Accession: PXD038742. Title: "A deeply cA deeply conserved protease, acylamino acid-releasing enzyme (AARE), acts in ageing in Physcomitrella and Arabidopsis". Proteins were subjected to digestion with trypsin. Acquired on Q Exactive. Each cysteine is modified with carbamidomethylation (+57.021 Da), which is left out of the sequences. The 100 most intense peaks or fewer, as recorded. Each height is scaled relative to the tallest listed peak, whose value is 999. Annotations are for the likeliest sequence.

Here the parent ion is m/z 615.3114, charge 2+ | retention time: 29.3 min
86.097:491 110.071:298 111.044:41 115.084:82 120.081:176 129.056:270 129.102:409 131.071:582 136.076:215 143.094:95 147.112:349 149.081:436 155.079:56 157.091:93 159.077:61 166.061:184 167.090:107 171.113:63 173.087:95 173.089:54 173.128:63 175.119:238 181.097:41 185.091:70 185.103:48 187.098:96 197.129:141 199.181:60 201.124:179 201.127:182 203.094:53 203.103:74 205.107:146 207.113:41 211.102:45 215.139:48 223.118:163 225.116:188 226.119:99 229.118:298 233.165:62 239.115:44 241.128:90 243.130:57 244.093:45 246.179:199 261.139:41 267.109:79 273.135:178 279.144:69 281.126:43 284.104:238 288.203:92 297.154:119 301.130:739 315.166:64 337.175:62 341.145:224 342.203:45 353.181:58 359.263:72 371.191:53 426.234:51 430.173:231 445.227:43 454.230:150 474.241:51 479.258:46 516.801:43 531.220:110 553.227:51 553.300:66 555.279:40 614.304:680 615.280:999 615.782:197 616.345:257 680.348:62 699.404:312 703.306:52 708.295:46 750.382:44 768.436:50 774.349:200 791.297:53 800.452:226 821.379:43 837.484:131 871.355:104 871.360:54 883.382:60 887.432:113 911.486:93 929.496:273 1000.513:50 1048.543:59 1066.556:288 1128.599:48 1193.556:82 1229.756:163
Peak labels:
y1 +K 147.11
y2 +V 246.18
y3 +I 359.26
y6 +PQD 699.40
y7 +T 800.45
y8 +E 929.50
y9 +H 1066.56
b2 +YH 301.13
b3 +E 430.17
b4 +T 531.22
b7 +PQD 871.36
y1-H2O 129.10
y8-H2O 911.49
y9-H2O 1048.54
a2 273.14
internal PQD 341.15
internal PQDI 454.23
internal PQDIV 553.30
immonium L/I 86.10
immonium H 110.07
immonium Y 136.08
Putative peptide: YHETPQDIVK
Assignment confidence: 99%
Lower-ranked matches: none in contention
Molecular formula: C55H84N14O18; Monoisotopic mass: 1228.6088 Da; Error: -0.5 ppm; Bonds covered: 7 of 9; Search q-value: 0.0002; Observed mass: 1228.608 Da; Order taken from the database: P5-D7
Apparently also in the isolation window: VEIIANDQGNR/2 at m/z 614.82, with y1 175.12, b2 229.12, b3 342.20, y4 474.24, y7 774.35, y8 887.43, y9 1000.51